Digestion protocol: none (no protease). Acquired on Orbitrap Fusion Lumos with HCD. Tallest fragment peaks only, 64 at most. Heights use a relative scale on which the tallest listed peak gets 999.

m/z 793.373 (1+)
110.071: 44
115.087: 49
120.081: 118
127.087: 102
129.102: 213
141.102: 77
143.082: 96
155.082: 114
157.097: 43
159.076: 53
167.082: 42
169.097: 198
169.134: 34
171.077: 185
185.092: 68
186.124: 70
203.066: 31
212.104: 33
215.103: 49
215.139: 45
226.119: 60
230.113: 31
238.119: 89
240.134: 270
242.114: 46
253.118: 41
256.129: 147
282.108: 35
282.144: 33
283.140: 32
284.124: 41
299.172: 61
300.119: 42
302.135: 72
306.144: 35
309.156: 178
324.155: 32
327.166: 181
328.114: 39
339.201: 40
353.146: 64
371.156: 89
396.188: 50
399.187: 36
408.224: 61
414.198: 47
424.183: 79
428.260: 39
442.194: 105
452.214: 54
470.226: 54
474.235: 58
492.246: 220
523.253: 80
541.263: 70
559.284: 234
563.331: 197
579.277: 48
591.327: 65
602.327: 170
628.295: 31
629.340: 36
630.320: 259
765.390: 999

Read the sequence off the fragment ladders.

Precursor record: m/z 793.373 | charge 1+ | neutral mass 792.366 Da.

y series | from C-terminus | start H2O + H+ (19.018):
y2 253.118: +234.100 = a gap consistent with A + Y, or F + S, or H + P
y3 324.155: +71.037 = A
y5 492.246: +168.091 = a gap consistent with A + P
y6 579.277: +87.031 = S
Step from the final y ion to the whole peptide (MH+): 214.10 = a gap consistent with D + V

b series, read from the N-terminus, beginning at a proton (1.007):
b2 215.103: +214.096 = a gap consistent with D + V
b3 302.135: +87.032 = S
b4 399.187: +97.052 = P
b5 470.226: +71.039 = A
b6 541.263: +71.037 = A
b7 628.295: +87.032 = S
Delta (MH+ - H2O - last b): 147.07 = F

These steps get as far as <gap 214.096>SPAASF, leaving the gaps open.

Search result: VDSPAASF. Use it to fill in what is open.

- VD: calculated 214.095, observed 214.096
The peptide's calculated mass is 792.365 Da.

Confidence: near certain
Peak labels:
mz,ion
492.246,y5
120.081,immonium F
523.253,b6-H2O
302.135,b3
541.263,b6
474.235,y5-H2O
452.214,b5-H2O
470.226,b5
215.103,b2
579.277,y6
253.118,y2
399.187,b4
306.144,y3-H2O
324.155,y3
628.295,b7